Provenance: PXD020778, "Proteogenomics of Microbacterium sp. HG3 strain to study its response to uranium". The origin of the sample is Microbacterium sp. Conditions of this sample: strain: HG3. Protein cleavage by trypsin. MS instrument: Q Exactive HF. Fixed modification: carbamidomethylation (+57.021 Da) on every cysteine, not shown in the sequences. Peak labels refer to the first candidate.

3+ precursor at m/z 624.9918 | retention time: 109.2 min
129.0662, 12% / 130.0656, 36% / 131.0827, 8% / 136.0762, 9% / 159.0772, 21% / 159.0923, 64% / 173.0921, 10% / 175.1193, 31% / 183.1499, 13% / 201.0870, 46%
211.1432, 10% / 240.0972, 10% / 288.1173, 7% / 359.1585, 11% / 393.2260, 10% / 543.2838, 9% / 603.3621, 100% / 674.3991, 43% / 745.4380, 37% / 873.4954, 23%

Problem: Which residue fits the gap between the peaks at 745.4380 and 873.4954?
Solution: The residue matching the gap of 128.0574 is glutamine (Q), residue mass 128.0586.

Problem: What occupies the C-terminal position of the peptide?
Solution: Arginine (R)

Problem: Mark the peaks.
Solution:
175.1193,y1
393.2260,y3
603.3621,y5
674.3991,y6
745.4380,y7
873.4954,y8
159.0772,b2
288.1173,b3
359.1585,b4
543.2838,b6
131.0827,a2
173.0921,internal EA-CO
183.1499,internal PL-CO
201.0870,internal EA
211.1432,internal PL
159.0923,imm. W

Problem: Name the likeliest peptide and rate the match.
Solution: TGEALAAWAEQAAPLFAR (prob. 0.99)

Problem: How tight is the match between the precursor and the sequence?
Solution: Calculated m/z 624.9916 implies an error of +0.3 ppm.